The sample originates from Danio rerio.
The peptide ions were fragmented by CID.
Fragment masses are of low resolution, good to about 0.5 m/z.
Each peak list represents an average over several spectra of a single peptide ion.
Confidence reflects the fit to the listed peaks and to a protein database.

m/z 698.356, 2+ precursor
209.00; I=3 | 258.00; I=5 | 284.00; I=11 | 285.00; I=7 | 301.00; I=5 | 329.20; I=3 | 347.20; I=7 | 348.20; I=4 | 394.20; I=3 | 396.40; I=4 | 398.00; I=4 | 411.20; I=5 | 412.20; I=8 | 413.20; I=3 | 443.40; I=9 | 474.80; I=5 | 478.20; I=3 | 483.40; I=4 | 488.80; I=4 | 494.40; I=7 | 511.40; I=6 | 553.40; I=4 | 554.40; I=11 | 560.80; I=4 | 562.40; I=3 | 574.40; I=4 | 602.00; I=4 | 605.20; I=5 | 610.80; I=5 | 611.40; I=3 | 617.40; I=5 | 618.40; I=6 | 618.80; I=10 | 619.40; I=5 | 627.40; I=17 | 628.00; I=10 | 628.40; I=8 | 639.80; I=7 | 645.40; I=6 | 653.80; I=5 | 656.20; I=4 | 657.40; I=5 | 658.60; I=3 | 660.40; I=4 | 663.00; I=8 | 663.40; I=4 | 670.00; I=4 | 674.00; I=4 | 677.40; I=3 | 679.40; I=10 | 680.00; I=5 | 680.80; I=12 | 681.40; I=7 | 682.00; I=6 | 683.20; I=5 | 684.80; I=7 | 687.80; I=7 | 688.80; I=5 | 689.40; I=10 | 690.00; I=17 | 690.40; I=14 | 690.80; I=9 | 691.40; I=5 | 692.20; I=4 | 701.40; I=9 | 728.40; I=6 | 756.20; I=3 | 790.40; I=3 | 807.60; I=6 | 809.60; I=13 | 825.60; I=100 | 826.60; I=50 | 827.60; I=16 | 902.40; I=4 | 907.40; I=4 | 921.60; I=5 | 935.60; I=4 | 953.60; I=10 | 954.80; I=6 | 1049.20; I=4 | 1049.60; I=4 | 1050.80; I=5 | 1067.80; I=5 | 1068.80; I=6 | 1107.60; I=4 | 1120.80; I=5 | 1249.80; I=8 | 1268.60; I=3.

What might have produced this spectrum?
AAWNKPAYFAEK, probability 0.99

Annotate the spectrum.
- y3, 347.20
- b4, 443.40
- y4, 494.40
- b5-18, 553.40
- b5-17, 554.40
- y10^2, 627.40
- y5, 657.40
- y11^2, 663.00
- parent-18^2, 689.40
- y7-18, 807.60
- y7, 825.60
- y7 13C, 826.60
- y8-18, 935.60
- y8, 953.60
- y9, 1067.80
- b10, 1120.80
- b11, 1249.80

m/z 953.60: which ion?
The peak at m/z 953.60 comes from y8, that is, the last 8 residues (KPAYFAEK), charge 1+.

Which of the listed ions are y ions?
y3, y4, y5, y7, y8, y9, y10 and y11.